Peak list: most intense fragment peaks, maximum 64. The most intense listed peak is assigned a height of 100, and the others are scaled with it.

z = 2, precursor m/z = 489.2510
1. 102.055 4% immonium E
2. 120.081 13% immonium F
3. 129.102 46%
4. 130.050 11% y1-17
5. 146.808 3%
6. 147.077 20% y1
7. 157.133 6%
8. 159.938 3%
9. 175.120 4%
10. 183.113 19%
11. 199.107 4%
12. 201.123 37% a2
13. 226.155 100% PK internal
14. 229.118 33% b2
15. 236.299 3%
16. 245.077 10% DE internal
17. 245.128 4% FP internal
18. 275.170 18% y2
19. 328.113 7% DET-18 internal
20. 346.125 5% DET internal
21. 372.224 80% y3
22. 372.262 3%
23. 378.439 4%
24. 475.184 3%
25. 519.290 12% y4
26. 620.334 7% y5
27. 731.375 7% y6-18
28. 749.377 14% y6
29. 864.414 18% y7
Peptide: IDETFPKQ
Probability correct: 0.99
Theoretical neutral mass: 976.4866 Da
Error: +0.9 ppm
Backbone bonds with an ion: 7 of 7
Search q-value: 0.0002
Observed mass: 976.487 Da
Stretches of unproven order: none

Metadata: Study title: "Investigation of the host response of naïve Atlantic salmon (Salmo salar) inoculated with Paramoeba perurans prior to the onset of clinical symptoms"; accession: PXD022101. Origin (species): Salmo salar. Naive Atlantic salmon were challenged with the amoeba Paramoeba perurans, the cause of amoebic gill disease, and gill and serum were sampled from unchallenged controls and at 2, 3, 4, 7, 9, 11 and 14 days post-inoculation (four fish per timepoint). Label-free proteomics compared each timepoint with naive controls to characterise the early host immune response. This deposit holds serum runs only. Experimental condition: material: blood serum. The enzyme used for digestion was trypsin. Setup: Q Exactive, HCD.